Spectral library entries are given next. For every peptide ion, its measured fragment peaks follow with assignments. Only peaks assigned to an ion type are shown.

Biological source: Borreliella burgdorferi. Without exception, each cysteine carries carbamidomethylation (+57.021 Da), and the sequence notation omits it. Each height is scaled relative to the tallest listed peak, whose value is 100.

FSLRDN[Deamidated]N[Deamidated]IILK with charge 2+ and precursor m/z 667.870
[1100.632, 27] "y9"
[987.547, 74] "y8"
[550.820, 31] "y9^2"
[494.278, 43] "y8^2"
[373.282, 31] "y3"
[260.197, 63] "y2"
[235.108, 58] "b2"
[207.113, 78] "a2"
[147.113, 72] "y1"
[130.087, 37] "y1-NH3"
[129.102, 100] "y1-H2O"
[120.081, 73] "imm. F"
ID confidence: 98%

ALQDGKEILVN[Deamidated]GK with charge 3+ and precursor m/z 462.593
[1073.585, 6] "y10"
[958.557, 8] "y9"
[855.459, 9] "b8"
[773.442, 18] "y7"
[755.432, 11] "y7-H2O"
[742.374, 20] "b7"
[644.399, 15] "y6"
[601.326, 7] "y11^2"
[592.815, 31] "y11-NH3^2"
[592.321, 23] "y11-H2O^2"
[583.811, 8] "b11-NH3^2+i"
[583.315, 7] "b11-NH3^2"
[537.297, 12] "y10^2"
[531.315, 28] "y5"
[418.231, 41] "y4"
[400.220, 10] "y4-H2O"
[319.162, 94] "y3"
[301.151, 16] "y3-H2O"
[258.145, 10] "int KE"
[244.093, 7] "int QD"
[242.150, 7] "int LQ"
[204.134, 64] "y2"
[186.124, 20] "y2-H2O"
[185.129, 21] "b2"
[157.134, 100] "a2"
[147.113, 30] "y1"
[130.086, 18] "y1-NH3"
[129.102, 91] "y1-H2O"
[102.055, 12] "imm. E"
[101.071, 15] "imm. Q"
ID confidence: 99%